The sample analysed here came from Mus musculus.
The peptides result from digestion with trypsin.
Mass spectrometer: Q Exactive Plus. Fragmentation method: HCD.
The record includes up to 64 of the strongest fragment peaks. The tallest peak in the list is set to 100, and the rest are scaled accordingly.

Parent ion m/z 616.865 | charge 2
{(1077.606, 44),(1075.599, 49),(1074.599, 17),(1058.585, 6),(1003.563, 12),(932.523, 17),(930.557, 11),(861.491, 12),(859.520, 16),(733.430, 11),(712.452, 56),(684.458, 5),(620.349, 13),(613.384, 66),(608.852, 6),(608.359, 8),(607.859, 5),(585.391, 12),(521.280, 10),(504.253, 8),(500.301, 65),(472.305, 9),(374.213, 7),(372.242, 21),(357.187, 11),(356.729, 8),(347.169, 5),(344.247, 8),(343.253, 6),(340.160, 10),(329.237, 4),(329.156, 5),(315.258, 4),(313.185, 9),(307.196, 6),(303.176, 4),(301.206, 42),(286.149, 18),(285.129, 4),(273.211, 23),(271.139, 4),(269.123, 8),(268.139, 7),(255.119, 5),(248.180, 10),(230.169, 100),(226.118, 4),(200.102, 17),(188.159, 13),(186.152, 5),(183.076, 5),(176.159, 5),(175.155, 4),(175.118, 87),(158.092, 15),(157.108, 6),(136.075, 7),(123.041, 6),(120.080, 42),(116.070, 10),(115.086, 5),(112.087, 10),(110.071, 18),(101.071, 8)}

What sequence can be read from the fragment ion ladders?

Precursor record: m/z 616.865 | charge 2+ | neutral mass 1231.715 Da.

The y ladder begins at 19.018 (water plus a proton) and is read from the C-terminus:
y1 175.118: +156.100 = R
y2 303.176: +128.058 = Q
y3 374.213: +71.037 = A
y4 521.280: +147.067 = F
y5 620.349: +99.069 = V
y6 733.430: +113.081 = L/I
y7 861.491: +128.061 = Q
y8 932.523: +71.032 = A
Going from the last y ion to the whole peptide (MH+): 300.20 = A with the terminal +229.16

b series, N-terminal end first, starting from the mass of a proton (1.007):
b1 301.206: +300.199 = A with the terminal +229.16
b2 372.242: +71.036 = A
b3 500.301: +128.059 = Q
b4 613.384: +113.083 = L/I
b5 712.452: +99.068 = V
b6 859.520: +147.068 = F
b7 930.557: +71.037 = A
MH+ less water exceeds the last b ion by 284.16, corresponding to a gap, perhaps Q + R

The sequence assigned to this spectrum is [TMT6plex]-AAQIVFAQR, and its computed mass is 1231.724 Da. The steps do not tell L from I, so the letters chosen there are not shown by the ladders.

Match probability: 99%
Fragment matches: 101.07 Imm-Q, 112.09 Imm-R-NH3, 120.08 Imm-F, 157.11 y1-H2O, 158.09 y1-NH3, 175.12 y1, 200.10 internal-AQ, 230.17 whole tag, 273.21 a1, 286.15 y2-NH3, 301.21 b1, 303.18 y2, 313.19 internal-AQI, 344.25 a2, 347.17 internal-FAQ, 357.19 y3-NH3, 372.24 b2, 374.21 y3, 472.31 a3, 500.30 b3, 504.25 y4-NH3, 521.28 y4, 585.39 a4, 607.86 parent-H2O++, 608.36 parent-NH3++, 613.38 b4, 620.35 y5, 684.46 a5, 712.45 b5, 733.43 y6, 859.52 b6, 861.49 y7, 930.56 b7, 932.52 y8